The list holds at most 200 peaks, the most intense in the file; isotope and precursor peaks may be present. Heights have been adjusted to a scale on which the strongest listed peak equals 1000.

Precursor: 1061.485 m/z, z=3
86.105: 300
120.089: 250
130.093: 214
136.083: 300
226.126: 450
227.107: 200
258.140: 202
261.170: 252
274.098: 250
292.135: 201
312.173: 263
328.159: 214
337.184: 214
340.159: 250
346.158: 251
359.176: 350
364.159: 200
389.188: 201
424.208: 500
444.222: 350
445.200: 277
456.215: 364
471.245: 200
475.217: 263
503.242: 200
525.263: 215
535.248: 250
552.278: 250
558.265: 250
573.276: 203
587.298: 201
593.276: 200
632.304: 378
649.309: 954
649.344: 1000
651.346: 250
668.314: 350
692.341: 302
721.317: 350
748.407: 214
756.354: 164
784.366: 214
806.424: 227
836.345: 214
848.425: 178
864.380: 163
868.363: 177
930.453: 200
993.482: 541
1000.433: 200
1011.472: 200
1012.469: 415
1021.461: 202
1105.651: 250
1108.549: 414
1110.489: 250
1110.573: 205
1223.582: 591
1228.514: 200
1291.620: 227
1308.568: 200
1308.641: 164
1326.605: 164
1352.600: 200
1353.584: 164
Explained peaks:
| m/z | ion |
|---|---|
| 552.278 | y4 |
| 649.344 | y5 +P |
| 748.407 | y6 +V |
| 1108.549 | y9 +SLC[Carbamidomethyl] |
| 1223.582 | y10 +D |
| 1352.600 | y11 +E |
| 1012.469 | y26+++ |
| 292.135 | b3 +FGS |
| 784.366 | b7 |
| 1011.472 | b9 +NI |
| 1326.605 | b12 +VES |
| 535.248 | y4-NH3 |
| 632.304 | y5-NH3 |
| 993.482 | b9-H2O |
| 756.354 | a7 |
Peptide call: FGSSEIYNIVESFEEVEDSLC[Carbamidomethyl]VPQYNK
Estimated probability: 90%
Molecular formula: C141H208N32O50S; Theoretical neutral mass: 3181.4438 Da; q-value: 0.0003; Protein: Acetoacetyl-CoA synthetase (AACS, Q86V21); Residues: 551-577; Organism: Homo sapiens; Precursor neutral mass: 3181.433 Da; Stretches of unproven order: G2-S3, S4-Y7, N8-I9, V10-S12, F13-V16, S19-C21, Q24-K27

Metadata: Sample origin: Homo sapiens. Raw data were re-searched with three search engines and a combined score under target-decoy FDR control. Runs are repeated analyses of the same fibroblast line, with no experimental groups. Human dermal fibroblast proteome digested, analysed without prefractionation on a two-meter-long monolithic silica C18 capillary column coupled to a TripleTOF 5600; searched with ProteinPilot, X!Tandem and Comet at 1% FDR. The enzyme used for digestion was trypsin. Source instrument: TripleTOF 5600.